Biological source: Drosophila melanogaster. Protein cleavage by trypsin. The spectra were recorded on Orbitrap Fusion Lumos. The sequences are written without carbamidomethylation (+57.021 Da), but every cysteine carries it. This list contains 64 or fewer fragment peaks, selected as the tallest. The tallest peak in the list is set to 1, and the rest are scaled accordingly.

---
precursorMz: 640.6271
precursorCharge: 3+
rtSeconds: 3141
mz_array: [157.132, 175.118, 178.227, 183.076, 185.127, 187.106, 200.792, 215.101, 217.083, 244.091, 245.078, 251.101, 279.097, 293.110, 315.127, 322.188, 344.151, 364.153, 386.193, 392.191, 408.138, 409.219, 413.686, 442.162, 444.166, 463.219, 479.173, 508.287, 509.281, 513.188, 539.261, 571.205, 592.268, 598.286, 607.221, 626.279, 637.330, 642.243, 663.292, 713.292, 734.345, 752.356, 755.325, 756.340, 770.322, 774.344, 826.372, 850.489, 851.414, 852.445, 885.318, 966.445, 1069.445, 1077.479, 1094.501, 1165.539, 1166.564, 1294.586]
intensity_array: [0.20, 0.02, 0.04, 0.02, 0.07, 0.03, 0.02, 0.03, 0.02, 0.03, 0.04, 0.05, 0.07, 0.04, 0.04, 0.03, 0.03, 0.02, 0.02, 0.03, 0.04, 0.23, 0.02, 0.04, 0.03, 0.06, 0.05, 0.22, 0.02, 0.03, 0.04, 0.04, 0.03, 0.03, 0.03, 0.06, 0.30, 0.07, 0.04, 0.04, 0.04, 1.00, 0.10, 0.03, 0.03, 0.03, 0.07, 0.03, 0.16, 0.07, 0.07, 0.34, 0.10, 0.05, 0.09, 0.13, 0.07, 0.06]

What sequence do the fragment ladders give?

A precursor at m/z 640.6271 with charge 3+ means a neutral mass of 1918.859 Da.

y series, reading in from the C-terminus, initial value water plus a proton (19.018):
y1 175.118: +156.100 = R
y2 322.188: +147.070 = F
y3 409.219: +87.031 = S
y4 508.287: +99.068 = V
y5 637.330: +129.043 = E
y6 752.356: +115.026 = D
y7 851.414: +99.058 = V
y8 966.445: +115.031 = D
y9 1094.501: +128.056 = Q
y10 1165.539: +71.038 = A
y11 1294.586: +129.047 = E
From the last y ion up to MH+: 625.28 = a gap that this step does not resolve

In the b series, reading runs from the N-terminus and begins at a proton (1.007):
b2 185.127: +184.120 = possibly A + L/I (order not shown)
b4 463.219: +278.092 = possibly D + Y, or F + M, or M + M(+15.99) (order not shown)
b5 626.279: +163.060 = Y
b6 755.325: +129.046 = E
b7 826.372: +71.047 = A
b9 1069.445: +243.073 = possibly D + Q, or E + N (order not shown)

So far the sequence reads {184.120}{278.092}YEAQDVDEVSFR, with masses in place of the unread parts.

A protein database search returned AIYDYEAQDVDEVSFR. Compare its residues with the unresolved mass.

AI accounts for the 184.120 gap (calc. 184.121).
YD accounts for the 278.092 gap (calc. 278.090).
Peptide mass: 1918.858 Da (calculated).

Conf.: almost certain, 99%
Ions assigned: 175.118 y1, 322.188 y2, 409.219 y3, 508.287 y4, 637.330 y5, 752.356 y6, 851.414 y7, 966.445 y8, 1094.501 y9, 1165.539 y10, 1294.586 y11, 185.127 b2, 463.219 b4, 626.279 b5, 755.325 b6, 826.372 b7, 1069.445 b9, 392.191 y3-17, 734.345 y6-18, 1077.479 y9-17, 157.132 a2, 598.286 a5, 187.106 int. VS, 215.101 int. DV, 217.083 int. DE-28, 244.091 int. QD, 245.078 int. DE, 251.101 int. YD-28, 279.097 int. YD, 315.127 int. AQD, 408.138 int. DYE, 442.162 int. YDY, 479.173 int. DYEA, 571.205 int. YDYE